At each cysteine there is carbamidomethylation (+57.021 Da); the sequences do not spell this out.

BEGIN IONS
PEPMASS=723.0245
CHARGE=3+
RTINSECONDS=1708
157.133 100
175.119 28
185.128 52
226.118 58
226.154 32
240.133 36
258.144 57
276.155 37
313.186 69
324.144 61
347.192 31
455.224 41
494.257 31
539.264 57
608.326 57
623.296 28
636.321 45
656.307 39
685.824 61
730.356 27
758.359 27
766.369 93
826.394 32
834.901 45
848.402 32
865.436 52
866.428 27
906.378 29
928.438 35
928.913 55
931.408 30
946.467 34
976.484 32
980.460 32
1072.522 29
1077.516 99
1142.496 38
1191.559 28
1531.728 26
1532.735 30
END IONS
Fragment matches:
y2	276.155
y3	347.192
y4	494.257
y5	623.296
y7	865.436
y8	980.460
y9	1077.516
y9++	539.264
y10	1191.559
y13	1531.728
y13++	766.369
y14++	834.901
b2	185.128
b3	313.186
b5	636.321
b7	848.402
b8	976.484
b16++	946.467
y2-H2O	258.144
y14-NH3++	826.394
b9-H2O	1072.522
a2	157.133
a5	608.326
WH internal	324.144
PDKN internal	455.224
y13 M+1	1532.735
Top candidate: ALQWHPDKNPDNKEFAEK
Match confidence: 99%
Modified residues: none
Error: +1.0 ppm
Matched intensity: 70%
Taxon: Mus musculus
Neutral mass: 2166.052 Da
Order taken from the database: A1-L2, P6-D7, N12-K13, E17-K18

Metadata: This sample is of Mus musculus origin. The sample: strain: C57; material: sensorimotor cortex homogenate; treatment: alpha-synuclein preformed fibrils; time: 3 months post-injection; extract: phosphopeptide enrichment (PolyMAC). For digestion, trypsin was used. Note that the data were acquired on Orbitrap Fusion Lumos with HCD fragmentation.